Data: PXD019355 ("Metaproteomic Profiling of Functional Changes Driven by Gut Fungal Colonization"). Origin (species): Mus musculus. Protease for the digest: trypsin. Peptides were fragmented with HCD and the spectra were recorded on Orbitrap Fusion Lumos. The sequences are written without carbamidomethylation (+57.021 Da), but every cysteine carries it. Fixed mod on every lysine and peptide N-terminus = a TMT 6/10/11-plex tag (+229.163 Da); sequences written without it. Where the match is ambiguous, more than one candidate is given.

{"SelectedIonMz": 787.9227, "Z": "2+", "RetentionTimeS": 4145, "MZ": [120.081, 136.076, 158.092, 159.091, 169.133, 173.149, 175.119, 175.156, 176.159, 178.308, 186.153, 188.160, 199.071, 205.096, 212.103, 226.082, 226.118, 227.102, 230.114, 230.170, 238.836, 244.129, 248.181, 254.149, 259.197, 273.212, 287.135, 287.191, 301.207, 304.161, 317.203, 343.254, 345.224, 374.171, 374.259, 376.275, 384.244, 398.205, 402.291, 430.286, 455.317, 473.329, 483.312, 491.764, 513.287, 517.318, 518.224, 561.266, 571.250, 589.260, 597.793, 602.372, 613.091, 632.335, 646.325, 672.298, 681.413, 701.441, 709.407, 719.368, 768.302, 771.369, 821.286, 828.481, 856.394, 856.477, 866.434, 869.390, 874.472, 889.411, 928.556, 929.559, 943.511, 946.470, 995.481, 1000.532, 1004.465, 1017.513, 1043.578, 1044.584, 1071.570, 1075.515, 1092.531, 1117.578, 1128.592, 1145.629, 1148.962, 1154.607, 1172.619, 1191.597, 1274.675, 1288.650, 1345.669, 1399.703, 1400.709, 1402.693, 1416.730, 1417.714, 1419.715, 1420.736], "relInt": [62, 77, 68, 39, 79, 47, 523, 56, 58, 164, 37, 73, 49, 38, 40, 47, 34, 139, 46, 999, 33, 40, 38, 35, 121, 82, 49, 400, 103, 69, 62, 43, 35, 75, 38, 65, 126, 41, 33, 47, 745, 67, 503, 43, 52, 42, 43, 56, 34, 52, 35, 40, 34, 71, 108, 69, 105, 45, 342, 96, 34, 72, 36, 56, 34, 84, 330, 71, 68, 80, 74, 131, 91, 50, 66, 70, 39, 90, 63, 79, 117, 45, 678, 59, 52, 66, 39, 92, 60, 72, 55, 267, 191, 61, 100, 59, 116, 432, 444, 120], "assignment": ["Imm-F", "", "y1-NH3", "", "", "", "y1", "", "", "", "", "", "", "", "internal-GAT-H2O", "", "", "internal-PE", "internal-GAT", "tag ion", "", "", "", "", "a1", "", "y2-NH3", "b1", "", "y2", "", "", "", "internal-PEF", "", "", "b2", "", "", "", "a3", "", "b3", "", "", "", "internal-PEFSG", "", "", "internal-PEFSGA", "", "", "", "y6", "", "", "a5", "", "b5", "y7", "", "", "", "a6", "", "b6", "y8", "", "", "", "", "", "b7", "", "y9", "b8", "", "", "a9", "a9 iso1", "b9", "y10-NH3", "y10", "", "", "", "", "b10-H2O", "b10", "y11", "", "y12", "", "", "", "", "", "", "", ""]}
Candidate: GPVPEFSGATVER
How sure: 0.99
Next best: -
Formula: C67[13C]4H112N17[15N]O22
Precursor error: +0.3 ppm
Bonds covered: 12 of 12
From protein: Lambda-crystallin homolog (Cryl1, Q99KP3)
Residues: 267-279
Peptide ends: one end was not made by the enzyme
Stretches of unproven order: none